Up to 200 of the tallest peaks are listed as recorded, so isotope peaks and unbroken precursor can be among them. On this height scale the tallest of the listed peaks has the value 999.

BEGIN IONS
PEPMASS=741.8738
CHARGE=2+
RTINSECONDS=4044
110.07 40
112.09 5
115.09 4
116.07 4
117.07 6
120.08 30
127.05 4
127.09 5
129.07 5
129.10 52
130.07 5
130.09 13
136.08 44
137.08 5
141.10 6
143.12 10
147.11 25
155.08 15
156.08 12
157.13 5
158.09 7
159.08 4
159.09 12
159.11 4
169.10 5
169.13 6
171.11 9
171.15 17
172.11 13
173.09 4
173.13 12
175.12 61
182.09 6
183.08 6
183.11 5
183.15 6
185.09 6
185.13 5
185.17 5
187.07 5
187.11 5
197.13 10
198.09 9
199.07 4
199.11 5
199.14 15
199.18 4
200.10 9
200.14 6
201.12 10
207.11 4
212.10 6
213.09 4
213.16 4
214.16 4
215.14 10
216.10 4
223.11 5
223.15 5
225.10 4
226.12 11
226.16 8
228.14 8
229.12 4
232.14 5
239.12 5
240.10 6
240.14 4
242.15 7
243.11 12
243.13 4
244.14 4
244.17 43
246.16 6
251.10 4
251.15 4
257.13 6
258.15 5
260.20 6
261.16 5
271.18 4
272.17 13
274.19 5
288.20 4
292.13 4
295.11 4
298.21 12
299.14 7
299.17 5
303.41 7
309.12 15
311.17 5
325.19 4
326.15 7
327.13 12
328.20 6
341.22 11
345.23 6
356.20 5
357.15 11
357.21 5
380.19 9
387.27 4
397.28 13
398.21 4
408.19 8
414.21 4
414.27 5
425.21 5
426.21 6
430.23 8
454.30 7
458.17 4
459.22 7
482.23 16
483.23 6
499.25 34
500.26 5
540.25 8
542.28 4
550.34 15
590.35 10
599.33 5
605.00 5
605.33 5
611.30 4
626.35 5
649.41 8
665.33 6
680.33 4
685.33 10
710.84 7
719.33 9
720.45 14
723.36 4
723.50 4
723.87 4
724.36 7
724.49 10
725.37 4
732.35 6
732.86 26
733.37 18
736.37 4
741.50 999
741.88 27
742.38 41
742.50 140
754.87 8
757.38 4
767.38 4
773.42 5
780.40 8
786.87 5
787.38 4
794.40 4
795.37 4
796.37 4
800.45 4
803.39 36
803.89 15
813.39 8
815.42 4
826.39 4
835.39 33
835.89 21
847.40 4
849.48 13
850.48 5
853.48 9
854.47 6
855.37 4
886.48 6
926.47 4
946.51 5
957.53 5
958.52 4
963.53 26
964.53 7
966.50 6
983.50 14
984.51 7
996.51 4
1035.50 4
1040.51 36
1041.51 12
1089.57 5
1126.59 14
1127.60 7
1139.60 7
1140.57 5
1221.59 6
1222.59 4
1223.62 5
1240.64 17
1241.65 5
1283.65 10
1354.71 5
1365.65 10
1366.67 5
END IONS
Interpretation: (cam)-ANNYNEAVYLVR [0.90]
Molecular formula: C65H99N19O21
Monoisotopic mass: 1481.7263 Da
Error: +4.6 ppm
Matched intensity: 13%
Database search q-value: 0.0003
Taxon: Homo sapiens
Precursor neutral mass: 1481.733 Da
Order not fixed by the main ion series: E6-A7
Fragment ions: 112.09 = Imm-R-17; 129.07 = b1; 136.08 = Imm-Y; 137.08 = Imm-Y isotope; 158.09 = y1-17; 175.12 = y1; 225.10 = b2-18; 243.11 = b2; 274.19 = y2; 357.15 = b3; 387.27 = y3; 550.34 = y4; 649.41 = y5; 732.86 = precursor-18(2+); 733.37 = precursor-18(2+) isotope; 741.88 = precursor(2+); 742.38 = precursor(2+) isotope; 849.48 = y7; 946.51 = y8-17; 963.53 = y8; 964.53 = y8 isotope; 1126.59 = y9; 1127.60 = y9 isotope; 1240.64 = y10; 1241.65 = y10 isotope

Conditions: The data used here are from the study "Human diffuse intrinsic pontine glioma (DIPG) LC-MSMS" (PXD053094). Taxonomy: Homo sapiens. Sample conditions: material: anti-Flag immunoprecipitate from whole-cell lysate; extract: Flag affinity pull-down, SDS-PAGE gel bands. enzyme=trypsin. MS/MS on Q Exactive HF, fragmentation by HCD.